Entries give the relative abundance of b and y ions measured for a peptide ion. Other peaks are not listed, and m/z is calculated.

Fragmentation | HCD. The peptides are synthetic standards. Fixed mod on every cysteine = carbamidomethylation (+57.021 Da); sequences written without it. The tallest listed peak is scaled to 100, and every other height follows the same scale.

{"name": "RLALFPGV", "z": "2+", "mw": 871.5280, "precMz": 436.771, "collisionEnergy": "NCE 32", "peaks": [[601.382, 100, "b5+"], [272.160, 61, "y3+"], [454.314, 34, "b4+"], [755.456, 19, "b7+"], [118.086, 7, "y1+"], [341.230, 4, "b3+"], [175.108, 3, "y2+"], [419.229, 2, "y4+"]]}

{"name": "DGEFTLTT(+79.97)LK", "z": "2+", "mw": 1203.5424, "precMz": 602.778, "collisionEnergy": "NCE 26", "peaks": [[903.459, 100, "y7+"], [756.390, 95, "y6+"], [302.098, 91, "b3+"], [655.343, 52, "y5+"], [173.056, 33, "b2+"], [542.259, 29, "y4+"], [147.113, 10, "y1+"], [441.211, 10, "y3+"], [449.167, 9, "b4+"], [260.197, 8, "y2+"], [550.214, 8, "b5+"], [452.233, 6, "y7++"], [1032.501, 4, "y8+"], [378.699, 2, "y6++"], [663.298, 2, "b6+"]]}

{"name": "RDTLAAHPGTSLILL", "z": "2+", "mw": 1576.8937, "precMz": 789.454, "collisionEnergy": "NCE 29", "peaks": [[667.365, 100, "b13++"], [610.823, 80, "b12++"], [765.400, 61, "b7+"], [723.907, 38, "b14++"], [554.281, 31, "b11++"], [813.508, 15, "y8+"], [510.765, 10, "b10++"], [628.341, 9, "b6+"], [460.241, 5, "b9++"], [245.186, 4, "y2+"], [383.204, 4, "b7++"], [1220.638, 4, "b12+"], [557.304, 3, "b5+"], [1333.722, 3, "b13+"], [272.135, 2, "b2+"], [950.567, 2, "y9+"], [132.102, 1, "y1+"], [486.267, 1, "b4+"]]}

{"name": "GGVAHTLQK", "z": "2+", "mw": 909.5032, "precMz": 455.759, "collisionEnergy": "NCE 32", "peaks": [[147.113, 100, "y1+"], [697.399, 96, "y6+"], [626.362, 93, "y5+"], [214.119, 87, "b3+"], [489.303, 79, "y4+"], [349.203, 56, "y6++"], [523.262, 50, "b6+"], [636.346, 46, "b7+"], [313.685, 41, "y5++"], [388.255, 38, "y3+"], [422.215, 36, "b5+"], [275.171, 30, "y2+"], [764.405, 26, "b8+"], [398.737, 18, "y7++"], [427.248, 18, "y8++"], [115.050, 11, "b2+"], [285.156, 10, "b4+"], [796.468, 7, "y7+"], [318.677, 4, "b7++"]]}

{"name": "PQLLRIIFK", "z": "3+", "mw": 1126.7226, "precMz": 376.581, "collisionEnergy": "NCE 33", "peaks": [[304.698, 100, "b5++"], [147.113, 87, "y1+"], [294.181, 71, "y2+"], [226.119, 53, "b2+"], [721.472, 42, "b6+"], [789.535, 41, "y6+"], [361.240, 39, "b6++"], [608.388, 32, "b5+"], [902.619, 28, "y7+"], [451.813, 21, "y7++"], [395.271, 19, "y6++"], [339.203, 16, "b3+"], [515.842, 13, "y8++"], [676.450, 13, "y5+"], [834.556, 13, "b7+"], [407.265, 9, "y3+"], [417.782, 8, "b7++"], [338.729, 6, "y5++"], [520.349, 5, "y4+"]]}

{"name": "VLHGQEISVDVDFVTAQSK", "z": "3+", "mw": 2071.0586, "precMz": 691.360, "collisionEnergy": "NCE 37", "peaks": [[534.288, 100, "y5+"], [664.341, 97, "b6+"], [535.299, 67, "b5+"], [633.357, 66, "y6+"], [777.425, 62, "b7+"], [895.452, 56, "y8+"], [234.145, 55, "y2+"], [433.241, 48, "y4+"], [780.425, 44, "y7+"], [350.219, 42, "b3+"], [1078.553, 40, "b10+"], [864.457, 39, "b8+"], [362.203, 21, "y3+"], [147.113, 20, "y1+"], [1292.648, 20, "b12+"], [1109.547, 17, "y10+"], [407.240, 14, "b4+"], [432.732, 11, "b8++"], [994.520, 10, "y9+"], [539.780, 8, "b10++"], [1177.621, 8, "b11+"]]}